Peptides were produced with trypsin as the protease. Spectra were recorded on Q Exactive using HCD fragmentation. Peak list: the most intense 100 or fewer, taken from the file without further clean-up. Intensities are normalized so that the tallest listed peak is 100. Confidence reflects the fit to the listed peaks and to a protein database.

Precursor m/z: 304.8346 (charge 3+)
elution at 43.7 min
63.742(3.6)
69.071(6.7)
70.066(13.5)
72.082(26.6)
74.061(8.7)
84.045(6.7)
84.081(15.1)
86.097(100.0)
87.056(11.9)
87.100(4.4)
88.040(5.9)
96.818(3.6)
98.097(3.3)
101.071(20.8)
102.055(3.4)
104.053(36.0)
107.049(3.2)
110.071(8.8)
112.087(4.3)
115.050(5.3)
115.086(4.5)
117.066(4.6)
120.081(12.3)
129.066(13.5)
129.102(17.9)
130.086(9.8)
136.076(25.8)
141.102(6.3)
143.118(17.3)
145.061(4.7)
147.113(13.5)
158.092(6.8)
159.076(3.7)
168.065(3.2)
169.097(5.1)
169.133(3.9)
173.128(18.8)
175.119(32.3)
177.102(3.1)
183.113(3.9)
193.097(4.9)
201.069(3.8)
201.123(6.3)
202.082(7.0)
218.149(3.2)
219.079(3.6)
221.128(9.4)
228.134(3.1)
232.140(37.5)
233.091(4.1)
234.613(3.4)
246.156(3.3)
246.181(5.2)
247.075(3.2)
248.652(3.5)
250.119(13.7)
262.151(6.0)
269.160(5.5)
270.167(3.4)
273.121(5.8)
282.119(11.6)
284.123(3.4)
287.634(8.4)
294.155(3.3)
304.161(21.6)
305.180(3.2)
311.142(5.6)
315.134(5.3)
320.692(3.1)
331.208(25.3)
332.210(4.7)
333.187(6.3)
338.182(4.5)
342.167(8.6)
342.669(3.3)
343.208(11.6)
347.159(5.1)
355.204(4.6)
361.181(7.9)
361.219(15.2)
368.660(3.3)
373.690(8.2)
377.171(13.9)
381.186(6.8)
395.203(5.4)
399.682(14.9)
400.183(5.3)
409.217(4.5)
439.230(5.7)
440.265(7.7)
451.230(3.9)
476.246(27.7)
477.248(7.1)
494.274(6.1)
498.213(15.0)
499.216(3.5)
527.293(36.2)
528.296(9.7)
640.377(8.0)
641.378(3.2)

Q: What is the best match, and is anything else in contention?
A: {"AGGSLSGHVK": 0.99}

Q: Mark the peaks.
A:
86.097	Imm-L/I
527.293	y5+
72.082	Imm-V
101.071	a2+
129.102	y1-H2O+
84.081	Imm-K-NH3
129.066	b2+
147.113	y1+
282.119	internal SGH
130.086	y1-NH3+
528.296	y5+ isotope
110.071	Imm-H
74.061	y1++
640.377	y6+
440.265	y4+
202.082	internal GGS
158.092	a3+
381.186	internal SGHV
262.151	y8+++
273.121	b4+
395.203	internal LSGH
246.181	y2+
355.204	y7-H2O++
87.100	Imm-L/I isotope
294.155	internal GHV
641.378	y6+ isotope
320.692	y6++